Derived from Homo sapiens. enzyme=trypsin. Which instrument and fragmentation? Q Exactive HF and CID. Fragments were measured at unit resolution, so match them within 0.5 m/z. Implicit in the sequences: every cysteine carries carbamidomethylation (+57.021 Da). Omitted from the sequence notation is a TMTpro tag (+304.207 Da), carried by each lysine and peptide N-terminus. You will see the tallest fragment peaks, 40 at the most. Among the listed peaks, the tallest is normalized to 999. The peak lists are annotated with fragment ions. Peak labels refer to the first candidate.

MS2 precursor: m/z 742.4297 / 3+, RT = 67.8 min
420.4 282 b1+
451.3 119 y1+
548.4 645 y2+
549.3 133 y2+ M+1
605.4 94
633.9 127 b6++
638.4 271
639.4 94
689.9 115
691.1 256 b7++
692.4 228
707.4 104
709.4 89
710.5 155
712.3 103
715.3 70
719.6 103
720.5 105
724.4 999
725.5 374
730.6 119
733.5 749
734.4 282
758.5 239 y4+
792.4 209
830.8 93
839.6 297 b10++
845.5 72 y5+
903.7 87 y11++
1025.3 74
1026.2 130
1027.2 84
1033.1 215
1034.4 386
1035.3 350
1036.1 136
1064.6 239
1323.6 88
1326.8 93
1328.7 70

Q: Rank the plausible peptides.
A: DKENGNNSPLPK
Reliability: 99%
Close rivals: none found

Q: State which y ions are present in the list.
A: y1, y2, y4, y5 and y11.

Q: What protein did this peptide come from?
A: Protein FAM117B (FAM117B, Q6P1L5), residues 442 to 453.

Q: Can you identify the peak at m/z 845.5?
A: The peak at m/z 845.5 is y5+: the last 5 residues (SPLPK), charge 1+.

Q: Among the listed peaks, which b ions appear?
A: b1, b6, b7 and b10.